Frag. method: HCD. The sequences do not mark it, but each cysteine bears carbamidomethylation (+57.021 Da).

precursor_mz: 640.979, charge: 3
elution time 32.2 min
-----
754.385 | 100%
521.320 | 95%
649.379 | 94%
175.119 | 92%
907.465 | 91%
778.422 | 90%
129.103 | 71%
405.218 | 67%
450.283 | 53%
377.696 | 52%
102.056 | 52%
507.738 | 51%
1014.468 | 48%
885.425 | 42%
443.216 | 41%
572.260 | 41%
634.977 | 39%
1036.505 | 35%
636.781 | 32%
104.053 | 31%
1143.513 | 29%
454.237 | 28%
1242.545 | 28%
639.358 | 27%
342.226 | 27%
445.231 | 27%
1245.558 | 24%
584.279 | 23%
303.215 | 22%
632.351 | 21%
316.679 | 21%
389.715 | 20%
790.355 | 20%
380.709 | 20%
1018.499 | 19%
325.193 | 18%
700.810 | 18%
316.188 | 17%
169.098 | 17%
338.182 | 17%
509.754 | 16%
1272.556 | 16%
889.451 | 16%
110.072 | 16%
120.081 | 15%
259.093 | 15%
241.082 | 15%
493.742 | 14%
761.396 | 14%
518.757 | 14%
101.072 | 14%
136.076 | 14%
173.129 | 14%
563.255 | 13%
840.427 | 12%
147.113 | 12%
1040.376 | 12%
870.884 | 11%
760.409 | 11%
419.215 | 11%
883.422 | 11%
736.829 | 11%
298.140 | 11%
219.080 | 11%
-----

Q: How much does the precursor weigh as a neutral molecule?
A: Neutral mass = 3 × (m/z − 1.00728) = 1919.915 Da.

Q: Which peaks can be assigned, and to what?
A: 175.119 is y1, 303.215 is y2, 450.283 is y3, 521.320 is y4, 649.379 is y5, 325.193 is y5++, 778.422 is y6, 389.715 is y6++, 907.465 is y7, 454.237 is y7++, 1036.505 is y8, 518.757 is y8++, 584.279 is y9++, 790.355 is y13++, 342.226 is b3, 639.358 is b6, 754.385 is b7, 377.696 is b7++, 885.425 is b8, 443.216 is b8++, 1014.468 is b9, 507.738 is b9++, 1143.513 is b10, 572.260 is b10++, 1272.556 is b11, 636.781 is b11++, 700.810 is b12++, 632.351 is y5-NH3, 316.679 is y5-NH3++, 760.409 is y6-H2O, 761.396 is y6-NH3, 380.709 is y6-H2O++, 889.451 is y7-H2O, 445.231 is y7-H2O++, 1018.499 is y8-H2O, 509.754 is y8-H2O++, 169.098 is b2-NH3, 563.255 is b10-H2O++, 634.977 is p-H2O+++, 241.082 is internal EE-H2O, 259.093 is internal EE, 298.140 is internal PAE, 101.072 is imm Q, 102.056 is imm E, 104.053 is imm M, 120.081 is imm F

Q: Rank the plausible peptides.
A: GKRPAEDMEEEQAFKR (confidence 99%)

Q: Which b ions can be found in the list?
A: b3, b6, b7, b8, b9, b10, b11 and b12.

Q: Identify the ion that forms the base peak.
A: What appears at m/z 754.385 is b7, namely the first 7 residues (GKRPAED), charge 1+.

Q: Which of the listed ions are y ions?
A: y1, y2, y3, y4, y5, y6, y7, y8, y9 and y13.